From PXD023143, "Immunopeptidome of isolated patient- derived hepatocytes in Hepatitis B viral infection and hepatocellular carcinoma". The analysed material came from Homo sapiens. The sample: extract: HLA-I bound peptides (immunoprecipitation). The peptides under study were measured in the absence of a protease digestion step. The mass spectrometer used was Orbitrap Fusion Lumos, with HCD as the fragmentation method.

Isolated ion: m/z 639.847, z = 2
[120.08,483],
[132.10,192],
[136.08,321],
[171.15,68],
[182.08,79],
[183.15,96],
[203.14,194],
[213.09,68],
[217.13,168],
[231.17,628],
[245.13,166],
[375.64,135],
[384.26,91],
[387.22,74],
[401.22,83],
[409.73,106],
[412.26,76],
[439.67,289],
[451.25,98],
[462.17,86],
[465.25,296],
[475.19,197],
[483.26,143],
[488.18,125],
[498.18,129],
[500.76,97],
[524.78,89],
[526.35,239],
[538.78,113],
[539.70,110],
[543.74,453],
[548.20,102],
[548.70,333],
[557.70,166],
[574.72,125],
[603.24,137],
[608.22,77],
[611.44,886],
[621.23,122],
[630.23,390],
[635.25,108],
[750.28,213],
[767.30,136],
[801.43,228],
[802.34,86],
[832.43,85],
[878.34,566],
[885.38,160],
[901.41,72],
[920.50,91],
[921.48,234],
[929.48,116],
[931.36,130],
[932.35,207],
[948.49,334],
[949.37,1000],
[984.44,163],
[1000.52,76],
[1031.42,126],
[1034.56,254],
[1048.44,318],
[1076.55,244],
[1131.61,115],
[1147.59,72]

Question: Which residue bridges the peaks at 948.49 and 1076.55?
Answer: A gap of 128.06 fits glutamine (Q), residue mass 128.06.

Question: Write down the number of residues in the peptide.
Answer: Residue count: 11.

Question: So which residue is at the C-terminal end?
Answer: L/I = leucine or isoleucine.

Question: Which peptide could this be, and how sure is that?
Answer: FPISREAFQAL
Match probability: 99%

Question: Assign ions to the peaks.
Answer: F immonium = 120.08; y1+ = 132.10; y2+ = 203.14; a2+ = 217.13; b2+ = 245.13; b7++ = 401.22; b9++ = 538.78; b7+ = 801.43; a8+ = 920.50; y8+ = 921.48; b8+ = 948.49; y9+ = 1034.56; b9+ = 1076.55; y10+ = 1131.61; b10+ = 1147.59

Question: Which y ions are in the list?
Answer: y1, y2, y8, y9 and y10.

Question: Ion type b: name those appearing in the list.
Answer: b2, b7, b8, b9 and b10.

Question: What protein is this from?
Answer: Twinfilin-1 (TWF1, Q12792), residues 180 to 190.